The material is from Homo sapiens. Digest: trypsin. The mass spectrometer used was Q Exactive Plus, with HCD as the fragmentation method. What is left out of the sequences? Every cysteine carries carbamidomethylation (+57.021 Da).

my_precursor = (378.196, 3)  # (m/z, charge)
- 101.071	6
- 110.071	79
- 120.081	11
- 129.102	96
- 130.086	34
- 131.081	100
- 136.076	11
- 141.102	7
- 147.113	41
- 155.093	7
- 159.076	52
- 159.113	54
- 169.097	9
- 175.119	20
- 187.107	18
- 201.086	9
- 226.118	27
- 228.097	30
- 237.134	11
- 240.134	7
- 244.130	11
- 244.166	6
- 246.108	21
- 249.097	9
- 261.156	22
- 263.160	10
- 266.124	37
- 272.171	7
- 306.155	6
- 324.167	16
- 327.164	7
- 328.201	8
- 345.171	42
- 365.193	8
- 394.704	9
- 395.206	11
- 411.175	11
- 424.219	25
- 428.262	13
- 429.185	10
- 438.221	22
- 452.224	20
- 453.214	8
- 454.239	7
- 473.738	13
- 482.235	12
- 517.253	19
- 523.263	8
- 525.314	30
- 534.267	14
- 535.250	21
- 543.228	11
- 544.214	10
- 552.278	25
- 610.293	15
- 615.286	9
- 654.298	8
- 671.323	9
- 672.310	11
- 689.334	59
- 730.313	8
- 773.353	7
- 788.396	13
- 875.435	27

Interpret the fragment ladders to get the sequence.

Charge 3+ and m/z 378.196 put the neutral mass of the precursor at 1131.566 Da.

Series: y; read from: C-terminus; start: water plus a proton (19.018):
y1 147.113: +128.095 = K
y2 261.156: +114.043 = N
y3 424.219: +163.063 = Y
y4 552.278: +128.059 = Q
y5 689.334: +137.056 = H
y6 788.396: +99.062 = V
y7 875.435: +87.039 = S
The last y ion falls 257.14 short of MH+, which corresponds to maybe E + K, or R + T; order not shown

Take a proton (1.007) as the start and read the b series from the N-terminus:
b2 187.107: +186.100 = maybe S + V; order not shown
b4 345.171: +158.064 = maybe A + S, or G + T; order not shown

From b 187.107, y 875.435 and the neutral mass: 71.04 = A

Sequence with mass gaps: [186.100]ASVHQYNK.

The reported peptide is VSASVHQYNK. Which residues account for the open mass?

- VS: calculated 186.100, observed 186.100
Total: 1131.567 Da calculated, 1131.566 Da from the precursor.

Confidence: 99%
Annotated peaks: y1+ 147.113; y2+ 261.156; y2++ 131.081; y3+ 424.219; y4+ 552.278; y5+ 689.334; y6+ 788.396; y6++ 394.704; y7+ 875.435; y7++ 438.221; y8++ 473.738; y9++ 517.253; b2+ 187.107; b4+ 345.171; y1-H2O+ 129.102; y1-NH3+ 130.086; y2-NH3+ 244.130; y4-H2O+ 534.267; y4-NH3+ 535.250; y5-NH3+ 672.310; b2-H2O+ 169.097; b3-H2O+ 240.134; b4-H2O+ 327.164; a2+ 159.113; internal SA 159.076; internal SAS-H2O 228.097; internal VH 237.134; internal SAS 246.108; internal HQ 266.124; internal SVH-H2O 306.155; internal SVH 324.167; internal VHQ 365.193; internal ASVH 395.206; internal HQY 429.185; internal SVHQ 452.224; internal HQYN 543.228; imm(Q) 101.071; imm(H) 110.071; imm(Y) 136.076